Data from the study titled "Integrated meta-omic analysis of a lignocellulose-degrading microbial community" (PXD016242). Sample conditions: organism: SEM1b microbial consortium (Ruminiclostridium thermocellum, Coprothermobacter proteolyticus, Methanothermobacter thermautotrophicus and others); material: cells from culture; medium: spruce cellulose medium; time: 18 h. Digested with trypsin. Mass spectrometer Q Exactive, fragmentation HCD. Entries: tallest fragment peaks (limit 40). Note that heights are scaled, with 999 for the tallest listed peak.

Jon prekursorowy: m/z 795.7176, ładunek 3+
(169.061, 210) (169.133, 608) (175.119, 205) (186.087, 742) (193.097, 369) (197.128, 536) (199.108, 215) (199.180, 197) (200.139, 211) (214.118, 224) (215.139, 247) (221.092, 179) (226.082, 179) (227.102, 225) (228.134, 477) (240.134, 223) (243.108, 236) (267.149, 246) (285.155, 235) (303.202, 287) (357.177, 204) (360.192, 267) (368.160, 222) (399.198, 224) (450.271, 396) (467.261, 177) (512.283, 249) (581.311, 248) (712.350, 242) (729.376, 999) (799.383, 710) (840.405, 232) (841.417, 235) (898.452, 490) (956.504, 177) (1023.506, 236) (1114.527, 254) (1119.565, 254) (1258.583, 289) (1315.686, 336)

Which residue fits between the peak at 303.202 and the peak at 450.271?
Measured gap 147.069 versus residue mass 147.068: a match to phenylalanine (F).

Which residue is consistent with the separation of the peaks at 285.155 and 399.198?
A residue mass of 114.043, that of asparagine (N), matches the observed gap of 114.043.

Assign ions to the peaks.
303.20 = y3 | 450.27 = y4 | 581.31 = y5 | 712.35 = y6 | 799.38 = y7 | 898.45 = y8 | 1114.53 = y10 | 1258.58 = y12 | 186.09 = b2 | 285.16 = b3 | 399.20 = b4 | 512.28 = b5 | 169.06 = b2-NH3 | 357.18 = int. NIE

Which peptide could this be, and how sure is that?
ANVNIEMINQGSSEVSMMFGVK - fairly confident

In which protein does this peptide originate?
Aspartokinase (Cthe_1375, A3DF78, Acetivibrio thermocellus), residues 411 to 432.

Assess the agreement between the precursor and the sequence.
The m/z should be 795.7131 in theory, so the error is +5.7 ppm.

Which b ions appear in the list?
b2, b3, b4 and b5.

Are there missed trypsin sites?
None were missed.